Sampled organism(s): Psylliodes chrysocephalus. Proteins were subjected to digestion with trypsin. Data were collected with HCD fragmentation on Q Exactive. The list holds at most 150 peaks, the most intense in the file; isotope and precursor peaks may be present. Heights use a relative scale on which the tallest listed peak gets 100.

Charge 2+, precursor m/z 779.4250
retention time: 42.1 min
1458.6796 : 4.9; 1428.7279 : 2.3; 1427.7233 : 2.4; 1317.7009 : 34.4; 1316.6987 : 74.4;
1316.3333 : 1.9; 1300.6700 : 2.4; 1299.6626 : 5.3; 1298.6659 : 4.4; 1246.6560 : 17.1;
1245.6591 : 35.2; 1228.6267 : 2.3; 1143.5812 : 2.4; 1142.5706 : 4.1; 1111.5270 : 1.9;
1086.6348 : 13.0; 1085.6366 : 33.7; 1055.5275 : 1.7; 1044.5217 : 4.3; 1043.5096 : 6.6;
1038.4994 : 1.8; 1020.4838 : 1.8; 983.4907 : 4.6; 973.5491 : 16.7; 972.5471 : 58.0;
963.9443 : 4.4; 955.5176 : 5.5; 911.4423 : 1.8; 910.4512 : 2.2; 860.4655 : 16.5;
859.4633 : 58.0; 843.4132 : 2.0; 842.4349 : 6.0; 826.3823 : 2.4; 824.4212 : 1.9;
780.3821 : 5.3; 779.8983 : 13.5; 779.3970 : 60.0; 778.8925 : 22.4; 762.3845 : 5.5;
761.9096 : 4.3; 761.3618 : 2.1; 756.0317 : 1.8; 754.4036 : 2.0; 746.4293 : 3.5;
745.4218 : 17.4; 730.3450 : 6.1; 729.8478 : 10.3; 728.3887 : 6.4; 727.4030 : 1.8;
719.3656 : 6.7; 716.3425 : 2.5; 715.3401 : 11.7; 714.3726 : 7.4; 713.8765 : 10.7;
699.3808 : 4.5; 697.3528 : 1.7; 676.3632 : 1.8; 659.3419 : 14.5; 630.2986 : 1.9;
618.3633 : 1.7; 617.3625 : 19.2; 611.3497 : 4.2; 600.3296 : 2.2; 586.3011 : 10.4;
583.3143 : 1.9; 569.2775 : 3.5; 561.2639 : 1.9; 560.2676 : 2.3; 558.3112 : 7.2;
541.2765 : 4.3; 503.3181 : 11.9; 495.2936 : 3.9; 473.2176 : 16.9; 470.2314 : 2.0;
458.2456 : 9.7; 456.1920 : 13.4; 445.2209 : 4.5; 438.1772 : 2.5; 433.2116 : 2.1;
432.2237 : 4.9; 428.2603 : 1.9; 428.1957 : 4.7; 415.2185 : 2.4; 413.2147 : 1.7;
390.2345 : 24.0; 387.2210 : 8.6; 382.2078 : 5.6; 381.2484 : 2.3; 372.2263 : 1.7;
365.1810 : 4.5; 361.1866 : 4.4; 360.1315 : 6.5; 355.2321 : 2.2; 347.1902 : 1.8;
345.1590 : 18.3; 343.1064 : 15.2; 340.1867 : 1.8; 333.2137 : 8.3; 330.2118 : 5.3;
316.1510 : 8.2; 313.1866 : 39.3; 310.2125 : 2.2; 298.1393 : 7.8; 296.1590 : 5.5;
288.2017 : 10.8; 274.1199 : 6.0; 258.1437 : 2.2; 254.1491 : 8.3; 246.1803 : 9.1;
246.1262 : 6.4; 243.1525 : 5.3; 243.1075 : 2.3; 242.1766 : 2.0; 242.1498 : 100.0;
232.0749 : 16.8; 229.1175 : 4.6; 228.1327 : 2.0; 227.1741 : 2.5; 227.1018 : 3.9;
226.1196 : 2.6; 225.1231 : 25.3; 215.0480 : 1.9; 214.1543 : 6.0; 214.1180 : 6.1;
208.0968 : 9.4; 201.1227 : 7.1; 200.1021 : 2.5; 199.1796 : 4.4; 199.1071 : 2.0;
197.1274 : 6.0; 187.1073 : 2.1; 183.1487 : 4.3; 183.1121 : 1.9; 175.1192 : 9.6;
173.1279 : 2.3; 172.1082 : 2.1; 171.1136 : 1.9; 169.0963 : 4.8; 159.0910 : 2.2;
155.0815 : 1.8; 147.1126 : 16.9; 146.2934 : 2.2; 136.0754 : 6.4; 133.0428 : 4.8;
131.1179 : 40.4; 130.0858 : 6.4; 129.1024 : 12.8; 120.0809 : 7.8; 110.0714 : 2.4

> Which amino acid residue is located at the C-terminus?
That is lysine (K).

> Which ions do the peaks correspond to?
y1 147.1126
y2 246.1803
y3 333.2137
y4 390.2345
y5 503.3181
y6 617.3625
y7 745.4218
y8 859.4633
y9 972.5471
y10 1085.6366
y11 1245.6591
y12 1316.6987
b2 242.1498
b3 313.1866
b4 473.2176
b5 586.3011
b6 699.3808
b9 1055.5275
y1-H2O 129.1024
y1-NH3 130.0858
y4-H2O 372.2263
y6-NH3 600.3296
y7-H2O 727.4030
y7-NH3 728.3887
y8-NH3 842.4349
y9-NH3 955.5176
y11-NH3 1228.6267
y12-NH3 1299.6626
y13-NH3 1427.7233
y13-H2O^2+ 713.8765
b2-NH3 225.1231
b3-NH3 296.1590
b4-NH3 456.1920
b5-NH3 569.2775
b9-NH3 1038.4994
a2 214.1543
a4 445.2209
int SV-H2O 169.0963
int LG 171.1136
int QA-CO 172.1082
int SV 187.1073
int LL-CO 199.1796
int QA 200.1021
int LL 227.1741
int LN 228.1327
int AC[+57.0215] 232.0749
int NQ 243.1075
int C[+57.0215]L-CO 246.1262
int LGS 258.1437
int C[+57.0215]L 274.1199
int AC[+57.0215]L 345.1590
int QAC[+57.0215] 360.1315
int QNLG 413.2147
int AC[+57.0215]LL 458.2456
immonium C(cam) 133.0428
b2 M+1 243.1525
y6 M+1 618.3633
y13-H2O^2+ M+1 714.3726
y7 M+1 746.4293
y8 M+1 860.4655
y9 M+1 973.5491
y10 M+1 1086.6348
y11 M+1 1246.6560
y12-NH3 M+1 1300.6700
y12 M+1 1317.7009
y13-NH3 M+1 1428.7279

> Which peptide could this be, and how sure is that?
LQAC[+57.0215]LLNQNLGSVK (0.99)